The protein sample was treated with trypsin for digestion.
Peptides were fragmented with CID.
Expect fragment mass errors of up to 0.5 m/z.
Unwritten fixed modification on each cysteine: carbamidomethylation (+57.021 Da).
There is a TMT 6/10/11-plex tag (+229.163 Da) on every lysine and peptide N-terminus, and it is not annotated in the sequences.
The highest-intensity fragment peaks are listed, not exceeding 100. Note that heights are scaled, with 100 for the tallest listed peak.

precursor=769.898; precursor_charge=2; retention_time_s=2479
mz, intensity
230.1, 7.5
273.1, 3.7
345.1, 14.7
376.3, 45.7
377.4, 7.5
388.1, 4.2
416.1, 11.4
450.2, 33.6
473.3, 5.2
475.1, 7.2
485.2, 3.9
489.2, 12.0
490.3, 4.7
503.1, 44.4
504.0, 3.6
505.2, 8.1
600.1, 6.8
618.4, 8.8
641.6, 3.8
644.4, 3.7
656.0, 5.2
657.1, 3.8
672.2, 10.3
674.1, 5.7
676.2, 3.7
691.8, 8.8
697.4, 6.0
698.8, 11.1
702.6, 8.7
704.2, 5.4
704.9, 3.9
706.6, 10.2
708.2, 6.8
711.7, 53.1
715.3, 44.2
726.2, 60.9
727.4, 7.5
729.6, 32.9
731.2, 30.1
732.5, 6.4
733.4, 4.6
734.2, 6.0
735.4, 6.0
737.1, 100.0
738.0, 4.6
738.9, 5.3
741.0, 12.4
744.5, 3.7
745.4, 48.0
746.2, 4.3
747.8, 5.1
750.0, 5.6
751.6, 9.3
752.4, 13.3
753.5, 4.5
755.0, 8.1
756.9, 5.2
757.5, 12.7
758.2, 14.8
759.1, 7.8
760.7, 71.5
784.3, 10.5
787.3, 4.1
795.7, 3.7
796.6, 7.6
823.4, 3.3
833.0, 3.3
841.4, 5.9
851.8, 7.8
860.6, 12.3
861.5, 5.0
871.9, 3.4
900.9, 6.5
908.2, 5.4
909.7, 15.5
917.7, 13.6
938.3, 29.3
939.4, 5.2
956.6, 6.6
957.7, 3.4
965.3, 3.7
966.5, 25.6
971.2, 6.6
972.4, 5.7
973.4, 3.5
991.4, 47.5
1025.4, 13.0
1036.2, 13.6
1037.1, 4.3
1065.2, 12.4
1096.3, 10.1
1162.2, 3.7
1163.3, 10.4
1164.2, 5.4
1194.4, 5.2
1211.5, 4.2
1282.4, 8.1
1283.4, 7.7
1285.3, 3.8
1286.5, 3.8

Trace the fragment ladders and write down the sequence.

Precursor: m/z 769.898; charge: 2+; neutral mass: 1537.781 Da.

For the y series, read from the C-terminus and start from water plus a proton (19.018):
y1 376.3: +357.3 = K(+229.16)
y2 505.2: +128.9 = E
y3 618.4: +113.2 = L/I
y4 715.3: +96.9 = P
Interval from the last y ion to the full peptide (MH+): 823.5 = a gap, left open

Reading from the N-terminal end, the b series starts at a proton (1.007):
b1 345.1: +344.1 = D with the terminal +229.16
b2 416.1: +71.0 = A
b3 503.1: +87.0 = S
b4 600.1: +97.0 = P
b(n) 1163.3: +563.2 = a gap, left open
From the end of the b ladder to the whole peptide (MH+, less water): 357.5 = K(+229.16)

Joining the ladders at b 600.1 and y 715.3: 224.4 = perhaps H + S (order unknown)

Result: DASP<224.4>PLEK, incomplete where a mass is shown. I and L are not distinguished.

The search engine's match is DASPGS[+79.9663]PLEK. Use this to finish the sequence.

224.4: GS[+79.9663], 224.020 by calculation
The peptide's calculated mass is 1537.779 Da.

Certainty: secure
What each peak is: 376.3 -> y1 +K, 505.2 -> y2 +E, 618.4 -> y3 +L, 715.3 -> y4 +P, 345.1 -> b1 +D, 416.1 -> b2 +A, 503.1 -> b3 +S, 600.1 -> b4 +P, 1163.3 -> b9, 697.4 -> y4-H2O, 784.3 -> y5-H3PO4, 841.4 -> y6-H3PO4, 938.3 -> y7-H3PO4, 1025.4 -> y8-H3PO4, 485.2 -> b3-H2O, 726.2 -> b6-H3PO4, 823.4 -> b7-H3PO4, 388.1 -> a2, 475.1 -> a3, 760.7 -> precursor-H2O^2, 377.4 -> y1 iso1, 504.0 -> b3 iso1, 1164.2 -> b9 iso1